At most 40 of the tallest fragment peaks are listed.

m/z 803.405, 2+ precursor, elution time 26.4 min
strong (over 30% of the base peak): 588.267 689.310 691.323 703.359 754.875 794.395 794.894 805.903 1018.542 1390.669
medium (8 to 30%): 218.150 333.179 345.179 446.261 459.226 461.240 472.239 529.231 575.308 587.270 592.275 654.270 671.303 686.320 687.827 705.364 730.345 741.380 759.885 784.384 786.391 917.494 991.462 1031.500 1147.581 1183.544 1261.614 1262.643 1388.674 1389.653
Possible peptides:
1. SKENETLTQELDAK (0.99)
Calculated mass: 1604.7893 Da; Matched intensity: 69%; Bond coverage: 12 of 13
Peak identities:
mz,ion
218.150,y2
333.179,y3
446.261,y4
575.308,y5
703.359,y6
917.494,y8
1018.542,y9
1147.581,y10
1261.614,y11
1390.669,y12
759.885,y13^2+
345.179,b3
459.226,b4
588.267,b5
689.310,b6
1031.500,b9
1388.674,b12
730.345,b13^2+
786.391,y7-18
671.303,b6-18
784.384,b7-18
686.320,b12-17^2+
794.395,p-18^2+
794.894,p-17^2+
472.239,int(LTQE)

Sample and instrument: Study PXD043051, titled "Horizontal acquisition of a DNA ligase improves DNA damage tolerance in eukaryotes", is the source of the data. Sample source (organism): Adineta vaga. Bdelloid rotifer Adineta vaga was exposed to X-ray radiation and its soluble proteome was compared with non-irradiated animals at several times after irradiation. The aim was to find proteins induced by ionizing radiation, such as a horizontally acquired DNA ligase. Sample details: material: whole animal soluble protein extract. The protein sample was treated with trypsin for digestion. Instrument of acquisition: timsTOF Pro.